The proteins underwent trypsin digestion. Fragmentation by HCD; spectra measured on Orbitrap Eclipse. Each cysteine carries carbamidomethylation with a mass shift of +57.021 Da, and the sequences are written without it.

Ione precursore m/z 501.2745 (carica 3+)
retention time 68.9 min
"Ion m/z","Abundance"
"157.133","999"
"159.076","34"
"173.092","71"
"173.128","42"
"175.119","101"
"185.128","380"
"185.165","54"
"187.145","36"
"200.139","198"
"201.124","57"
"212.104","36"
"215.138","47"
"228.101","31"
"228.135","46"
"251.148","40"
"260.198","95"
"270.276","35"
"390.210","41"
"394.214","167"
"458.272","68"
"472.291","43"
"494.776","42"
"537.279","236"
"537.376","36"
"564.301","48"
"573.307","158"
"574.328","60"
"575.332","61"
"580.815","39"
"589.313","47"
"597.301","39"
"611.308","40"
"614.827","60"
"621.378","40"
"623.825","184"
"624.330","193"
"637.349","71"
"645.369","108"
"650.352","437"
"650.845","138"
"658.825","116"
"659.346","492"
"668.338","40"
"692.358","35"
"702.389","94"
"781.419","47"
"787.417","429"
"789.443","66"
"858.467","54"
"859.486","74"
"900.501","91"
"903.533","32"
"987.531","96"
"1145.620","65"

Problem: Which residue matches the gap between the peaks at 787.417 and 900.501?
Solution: The distance between the peaks is 113.084, which fits the residue mass of leucine or isoleucine (L/I), 113.084.

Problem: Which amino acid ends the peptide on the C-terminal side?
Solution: Arginine, R.

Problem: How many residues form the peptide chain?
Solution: 14 residues in total.

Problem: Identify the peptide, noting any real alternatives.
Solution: ALATGTSIHLFNTR (confidence 99%)

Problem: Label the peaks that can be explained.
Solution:
- a2, 157.133
- int. TG, 159.076
- int. AT, 173.092
- int. SI-CO, 173.128
- y1, 175.119
- b2, 185.128
- int. SI, 201.124
- int. IH, 251.148
- y3, 390.210
- y6++, 394.214
- y4, 537.279
- y10-H2O++, 564.301
- y10++, 573.307
- y11-H2O++, 614.827
- y11++, 623.825
- y11++ isotope, 624.330
- y5, 650.352
- y12-NH3++, 650.845
- y12++, 659.346
- y6, 787.417
- y7, 900.501
- y8, 987.531
- y10, 1145.620

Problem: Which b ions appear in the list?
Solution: b2.

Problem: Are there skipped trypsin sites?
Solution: No site was missed.

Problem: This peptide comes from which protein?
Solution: Transducin beta-like protein 2 (Tbl2, A0A3L7HMJ0), residues 343 to 356; it is shared, with other genes numbering 1.

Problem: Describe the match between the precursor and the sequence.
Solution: The error is -2.1 ppm, given a calculated m/z of 501.2756.